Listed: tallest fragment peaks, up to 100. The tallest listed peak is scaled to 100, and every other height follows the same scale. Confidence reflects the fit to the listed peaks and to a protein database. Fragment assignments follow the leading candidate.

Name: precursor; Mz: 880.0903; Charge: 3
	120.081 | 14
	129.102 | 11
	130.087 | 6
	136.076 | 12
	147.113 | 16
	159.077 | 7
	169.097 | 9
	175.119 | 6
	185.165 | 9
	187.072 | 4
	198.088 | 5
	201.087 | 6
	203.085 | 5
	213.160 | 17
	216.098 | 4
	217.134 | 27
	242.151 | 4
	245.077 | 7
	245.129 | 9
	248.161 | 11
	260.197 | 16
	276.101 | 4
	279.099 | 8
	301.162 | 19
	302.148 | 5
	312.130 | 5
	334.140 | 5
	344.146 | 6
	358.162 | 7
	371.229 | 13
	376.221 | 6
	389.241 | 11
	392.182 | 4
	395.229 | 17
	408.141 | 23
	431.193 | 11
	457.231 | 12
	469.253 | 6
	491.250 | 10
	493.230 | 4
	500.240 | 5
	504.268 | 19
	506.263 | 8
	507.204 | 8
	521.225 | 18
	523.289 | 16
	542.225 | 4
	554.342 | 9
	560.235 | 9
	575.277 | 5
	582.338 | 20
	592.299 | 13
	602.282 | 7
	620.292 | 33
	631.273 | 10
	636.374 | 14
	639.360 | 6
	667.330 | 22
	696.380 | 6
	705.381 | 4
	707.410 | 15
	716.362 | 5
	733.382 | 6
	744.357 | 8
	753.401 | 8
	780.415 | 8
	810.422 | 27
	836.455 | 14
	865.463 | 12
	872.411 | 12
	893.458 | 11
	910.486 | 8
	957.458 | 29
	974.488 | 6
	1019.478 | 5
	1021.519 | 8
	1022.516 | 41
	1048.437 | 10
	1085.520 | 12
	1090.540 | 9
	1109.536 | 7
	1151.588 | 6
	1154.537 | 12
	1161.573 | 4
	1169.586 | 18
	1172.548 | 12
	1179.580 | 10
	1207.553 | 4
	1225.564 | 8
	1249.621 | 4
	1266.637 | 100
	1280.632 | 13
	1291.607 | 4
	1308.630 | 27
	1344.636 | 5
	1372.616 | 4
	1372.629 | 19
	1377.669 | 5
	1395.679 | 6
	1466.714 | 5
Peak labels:
y11	1266.637
y9	1022.516
b11	957.458
b15-64	1308.630
b10	810.422
internal PF-28	217.134
b6	582.338
b3	301.162
b15	1372.629
y10	1169.586
y3	395.229
y1	147.113
y4	523.289
y6	707.410
y7	836.455
imm. F	120.081
y5	636.374
b13-18	1154.537
b13	1172.548
b12	1085.520
y1-18	129.102
b11-64	893.458
internal EPFG	431.193
y2	248.161
internal PFGEEA	631.273
b14-64	1179.580
internal PA	169.097
internal PF	245.129
internal PFGEE	560.235
a6	554.342
y4-17	506.263
b12-64	1021.519
b9	753.401
internal SA	159.077
b5	469.253
y1-17	130.087
b7	639.360
b8	696.380
y12	1395.679
internal AE	201.087
internal QS-18	198.088
a15	1344.636
y13	1466.714
y12-18	1377.669
internal PFG	302.148
internal FGE	334.140
internal QS	216.098
internal GE	187.072
internal M[Oxidation]Q	276.101
y11-17	1249.621
internal LQ	242.151
Best hit: GSRPAIGGGGM[Oxidation]QSAEPFGEEALQFTK (secure)
Mods: oxidation on M11
Monoisotopic mass: 2637.2493 Da
Precursor mass error: -0.1 ppm
Matched intensity: 60%
Observed mass: 2637.249 Da
Order not fixed by the main ion series: G1-R3, P4-A5, G18-E19

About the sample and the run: The study covers Spodoptera frugiperda and Trichoplusia ni. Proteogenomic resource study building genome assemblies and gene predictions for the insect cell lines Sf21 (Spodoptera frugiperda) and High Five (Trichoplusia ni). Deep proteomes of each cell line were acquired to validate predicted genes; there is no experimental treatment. Recorded for this sample: strain: Sf21; material: cells; extract: tryptic peptides, high pH reversed-phase prefractionated; method: MaxQuant Andromeda peak list, HCD FTMS. The proteins had been digested by trypsin. Processing: isotope clusters collapsed and converted to charge 1; other peaks left as measured.